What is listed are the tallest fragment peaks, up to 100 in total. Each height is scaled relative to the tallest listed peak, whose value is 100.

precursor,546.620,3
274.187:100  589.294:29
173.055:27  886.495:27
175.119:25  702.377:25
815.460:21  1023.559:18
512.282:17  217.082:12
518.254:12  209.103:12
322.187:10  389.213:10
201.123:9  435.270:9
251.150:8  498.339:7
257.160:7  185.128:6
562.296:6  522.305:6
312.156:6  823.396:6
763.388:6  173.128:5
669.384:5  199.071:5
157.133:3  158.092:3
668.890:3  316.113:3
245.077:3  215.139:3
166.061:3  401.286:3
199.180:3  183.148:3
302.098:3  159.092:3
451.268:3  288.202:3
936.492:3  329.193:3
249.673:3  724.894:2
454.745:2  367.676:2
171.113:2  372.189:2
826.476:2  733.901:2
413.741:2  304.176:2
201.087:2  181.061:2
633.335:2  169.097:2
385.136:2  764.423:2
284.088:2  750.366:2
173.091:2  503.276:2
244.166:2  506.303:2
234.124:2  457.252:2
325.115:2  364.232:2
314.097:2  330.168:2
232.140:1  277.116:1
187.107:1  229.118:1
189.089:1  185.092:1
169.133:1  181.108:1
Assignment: GDESLIHALLAEDVR (confidence 0.99)
Monoisotopic mass: 1636.8420 Da; Share of listed intensity explained: 81%; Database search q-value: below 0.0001; Protein match: SnoaL-like domain-containing protein (SPO3393, Q5LN19); Protein positions: 15-29; Taxon: Ruegeria pomeroyi
Peak labels: y2+ 274.187 | y5+ 589.294 | b2+ 173.055 | y8+ 886.495 | y1+ 175.119 | y6+ 702.377 | y7+ 815.460 | y9+ 1023.559 | y9++ 512.282 | int ES 217.082 | y4+ 518.254 | int HA 209.103 | int IHA 322.187 | y3+ 389.213 | int SL 201.123 | int LIHA 435.270 | int IH 251.150 | y2-NH3+ 257.160 | int AL 185.128 | int ESL-H2O 312.156 | b8+ 823.396 | int SL-CO 173.128 | int ES-H2O 199.071 | int AL-CO 157.133 | y1-NH3+ 158.092 | int AED 316.113 | int DE 245.077 | b3+ 302.098 | int SLIH 451.268 | y13-NH3++ 724.894 | b7-H2O++ 367.676 | y3-NH3+ 372.189 | int AE 201.087 | b3-H2O+ 284.088 | int AE-CO 173.091 | y9-H2O++ 503.276 | int LIH 364.232 | int ESL 330.168 | int ES-CO 189.089 | int HA-CO 181.108

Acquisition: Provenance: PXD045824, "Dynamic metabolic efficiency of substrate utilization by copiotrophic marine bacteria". Species in the dataset: Alteromonas macleodii and Ruegeria pomeroyi DSS-3. Experimental condition: strain: DSS-3; material: cells; medium: acetate. Peptides were produced with trypsin as the protease. What were the spectra measured on? Orbitrap Fusion.